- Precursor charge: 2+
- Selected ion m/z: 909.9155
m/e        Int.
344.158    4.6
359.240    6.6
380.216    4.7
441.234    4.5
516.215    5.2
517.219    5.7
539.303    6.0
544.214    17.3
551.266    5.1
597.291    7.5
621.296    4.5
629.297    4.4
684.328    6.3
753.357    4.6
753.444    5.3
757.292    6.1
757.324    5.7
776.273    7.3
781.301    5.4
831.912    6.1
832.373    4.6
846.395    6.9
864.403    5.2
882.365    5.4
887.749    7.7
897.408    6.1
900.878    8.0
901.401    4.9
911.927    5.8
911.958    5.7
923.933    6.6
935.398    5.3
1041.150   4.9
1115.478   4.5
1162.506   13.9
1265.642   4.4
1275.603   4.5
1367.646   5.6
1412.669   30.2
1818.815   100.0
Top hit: ENYHIYDISSFSESK
Confidence: 90%
Modifications: none; Elemental formula: C81H115N19O29; Error: +3.1 ppm; Matched intensity: 54%; Backbone bonds with an ion: 6 of 14; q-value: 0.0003; Protein match: 1-phosphatidylinositol 4,5-bisphosphate phosphodiesterase delta-4 (Plcd4, Q8K3R3); Residues: 558-572; Taxon: Mus musculus; Precursor neutral mass: 1817.816 Da; Residues whose order the peaks leave open: E1-Y3, Y6-D7, I8-S9, F11-K15
Peaks accounted for:
544.21,b4
597.29,y5
629.30,y11-H2O 2+
684.33,y6
901.40,precursor-NH3 2+
935.40,b7
1162.51,y10
1275.60,y11
1412.67,y12
1818.82,precursor

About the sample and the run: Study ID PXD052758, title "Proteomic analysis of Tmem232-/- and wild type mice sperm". Sample species: Mus musculus. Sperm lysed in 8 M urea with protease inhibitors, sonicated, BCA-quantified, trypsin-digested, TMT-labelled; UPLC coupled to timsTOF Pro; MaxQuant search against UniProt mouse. Conditions of this sample: material: sperm from caudal epididymis; time: 8 weeks old; multiplexed genotypes: Tmem232 knockout and wild type. Proteolytic enzyme: trypsin. Analysis was carried out on timsTOF Pro. Fragments with a clear isotope pattern were recalculated as singly charged ions.